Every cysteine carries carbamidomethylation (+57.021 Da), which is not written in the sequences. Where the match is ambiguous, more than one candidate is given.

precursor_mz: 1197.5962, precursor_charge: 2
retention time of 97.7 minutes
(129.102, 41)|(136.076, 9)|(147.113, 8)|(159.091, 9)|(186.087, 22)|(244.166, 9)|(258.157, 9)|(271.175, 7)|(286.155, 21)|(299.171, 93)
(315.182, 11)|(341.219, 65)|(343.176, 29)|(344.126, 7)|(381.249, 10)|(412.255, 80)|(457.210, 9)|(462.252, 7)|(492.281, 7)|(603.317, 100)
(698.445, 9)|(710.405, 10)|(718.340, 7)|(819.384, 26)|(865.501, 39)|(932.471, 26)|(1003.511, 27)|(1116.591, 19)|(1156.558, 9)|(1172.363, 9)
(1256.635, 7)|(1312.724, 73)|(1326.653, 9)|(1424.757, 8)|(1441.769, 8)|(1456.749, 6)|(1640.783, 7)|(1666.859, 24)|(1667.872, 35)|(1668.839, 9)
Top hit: VWGFYDGQQPVLAITDPDMIK picked at isotope +1, probability 85%
Theoretical neutral mass: 2392.1773 Da; Matched intensity: 50%; Backbone bonds with an ion: 10 of 20; Taxon: Homo sapiens; Measured neutral mass: 2393.178 Da (M+1 peak)
Fragment ions: 129.10 [y1-H2O], 136.08 [Imm-Y], 147.11 [y1], 159.09 [Imm-W], 186.09 [GQ internal], 258.16 [a2], 286.16 [b2], 315.18 [a3], 343.18 [b3], 344.13 [PDM internal], 381.25 [PVLA internal], 457.21 [PDMI internal], 603.32 [y5], 718.34 [y6], 819.38 [y7], 932.47 [y8], 1003.51 [y9], 1116.59 [y10], 1312.72 [y12]

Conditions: Sampled organism(s): Homo sapiens. Sample conditions: material: liver tissue; method: LC-MS/MS, Q Exactive HF. The sample was digested using trypsin. Fragmentation used: HCD.